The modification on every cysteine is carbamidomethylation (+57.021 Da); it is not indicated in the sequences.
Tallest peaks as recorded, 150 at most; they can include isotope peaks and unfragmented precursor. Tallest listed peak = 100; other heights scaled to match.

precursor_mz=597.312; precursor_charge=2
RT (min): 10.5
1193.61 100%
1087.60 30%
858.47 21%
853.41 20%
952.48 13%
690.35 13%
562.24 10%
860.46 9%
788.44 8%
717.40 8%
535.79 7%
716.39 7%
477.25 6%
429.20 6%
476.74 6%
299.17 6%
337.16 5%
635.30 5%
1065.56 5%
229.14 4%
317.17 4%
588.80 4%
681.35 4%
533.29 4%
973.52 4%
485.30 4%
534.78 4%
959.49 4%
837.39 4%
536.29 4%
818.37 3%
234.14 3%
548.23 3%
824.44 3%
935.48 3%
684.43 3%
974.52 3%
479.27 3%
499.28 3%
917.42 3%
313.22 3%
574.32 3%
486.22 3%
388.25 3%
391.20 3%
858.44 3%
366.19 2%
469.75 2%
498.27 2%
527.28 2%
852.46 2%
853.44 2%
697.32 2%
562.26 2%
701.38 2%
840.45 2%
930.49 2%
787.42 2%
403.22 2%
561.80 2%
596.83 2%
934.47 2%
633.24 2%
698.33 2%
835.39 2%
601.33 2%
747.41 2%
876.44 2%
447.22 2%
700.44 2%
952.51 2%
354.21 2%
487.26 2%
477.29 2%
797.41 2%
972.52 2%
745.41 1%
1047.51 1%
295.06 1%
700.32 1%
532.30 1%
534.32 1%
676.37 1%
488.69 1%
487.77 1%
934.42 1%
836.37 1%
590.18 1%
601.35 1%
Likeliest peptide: AGIVYKDENGK
Assignment confidence: very strong, 99%
Modified residues: none; Molecular formula: C52H84N14O18; Calculated monoisotopic mass: 1192.6088 Da; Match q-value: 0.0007; Taxon: Flavobacterium johnsoniae; Measured neutral mass: 1192.609 Da
Ions assigned:
prec	1193.61
y7	853.41
y8	952.48
y6	690.35
y5	562.24
y8^2	476.74
y6-17^2	337.16
y9	1065.56
prec-17^2	588.80
y9^2	533.29
b8-18	858.44
y10^2	561.80
y8-18	934.47
y7-18	835.39
b7	747.41
b8	876.44
y4	447.22
b10	1047.51
y7-17	836.37

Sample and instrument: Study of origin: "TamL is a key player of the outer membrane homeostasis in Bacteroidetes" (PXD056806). Material from Flavobacterium johnsoniae was analysed. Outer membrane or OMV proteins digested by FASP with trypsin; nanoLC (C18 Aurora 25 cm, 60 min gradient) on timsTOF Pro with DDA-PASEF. The sample: medium: CYE medium. Digestion of the proteins employed trypsin. Run on timsTOF Pro.